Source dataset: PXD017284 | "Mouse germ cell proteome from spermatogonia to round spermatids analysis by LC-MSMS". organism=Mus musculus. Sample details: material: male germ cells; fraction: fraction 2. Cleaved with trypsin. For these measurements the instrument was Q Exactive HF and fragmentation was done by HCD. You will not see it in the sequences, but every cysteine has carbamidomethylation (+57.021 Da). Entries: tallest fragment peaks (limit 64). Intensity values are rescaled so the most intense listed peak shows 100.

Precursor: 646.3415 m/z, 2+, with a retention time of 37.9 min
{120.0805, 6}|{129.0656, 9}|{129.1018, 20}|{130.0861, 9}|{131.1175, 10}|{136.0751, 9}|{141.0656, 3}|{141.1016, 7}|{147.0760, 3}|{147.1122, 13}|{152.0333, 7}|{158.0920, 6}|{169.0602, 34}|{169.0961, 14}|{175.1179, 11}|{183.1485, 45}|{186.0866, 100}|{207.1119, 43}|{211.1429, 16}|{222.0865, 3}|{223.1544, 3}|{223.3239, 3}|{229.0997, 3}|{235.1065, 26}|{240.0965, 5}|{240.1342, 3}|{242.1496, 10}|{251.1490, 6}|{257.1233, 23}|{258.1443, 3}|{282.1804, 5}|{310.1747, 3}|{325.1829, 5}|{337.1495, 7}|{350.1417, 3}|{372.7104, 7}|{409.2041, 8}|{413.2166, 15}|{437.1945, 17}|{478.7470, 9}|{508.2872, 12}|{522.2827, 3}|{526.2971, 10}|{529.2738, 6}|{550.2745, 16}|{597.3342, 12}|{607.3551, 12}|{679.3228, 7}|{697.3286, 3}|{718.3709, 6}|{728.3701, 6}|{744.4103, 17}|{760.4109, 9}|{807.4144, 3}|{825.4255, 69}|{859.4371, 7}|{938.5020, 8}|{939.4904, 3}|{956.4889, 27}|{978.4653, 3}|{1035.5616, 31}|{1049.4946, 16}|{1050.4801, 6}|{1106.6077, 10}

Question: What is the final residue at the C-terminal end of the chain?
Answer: K = lysine.

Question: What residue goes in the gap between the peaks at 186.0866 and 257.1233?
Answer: Between the peaks lies a gap of 71.0367, matching alanine (A), for which the residue mass is 71.0371.

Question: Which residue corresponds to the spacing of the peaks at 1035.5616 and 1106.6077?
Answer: The gap comes to 71.0461. The residue that fits is alanine (A), residue mass 71.0371.

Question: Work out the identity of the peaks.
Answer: 129.1018 is y1-H2O; 130.0861 is y1-NH3; 141.1016 is internal AP-CO; 147.1122 is y1; 158.0920 is a2; 169.0602 is b2-NH3; 169.0961 is internal AP; 183.1485 is internal PL-CO; 186.0866 is b2; 211.1429 is internal PL; 223.1544 is internal HI-CO; 229.0997 is internal PM; 240.0965 is b3-NH3; 251.1490 is internal HI; 257.1233 is b3; 258.1443 is y2-H2O; 282.1804 is internal APL; 337.1495 is b4-NH3; 413.2166 is y7²⁺; 437.1945 is internal PMAH; 508.2872 is y4-H2O; 526.2971 is y4; 550.2745 is internal PMAHI; 597.3342 is y5; 679.3228 is internal PMAHIE; 728.3701 is y6; 807.4144 is y7-H2O; 825.4255 is y7; 938.5020 is y8; 1035.5616 is y9; 1106.6077 is y10

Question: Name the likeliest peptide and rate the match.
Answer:
* GQAPLPMAHIEK, near certain

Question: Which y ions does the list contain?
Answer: y1, y4, y5, y6, y7, y8, y9 and y10.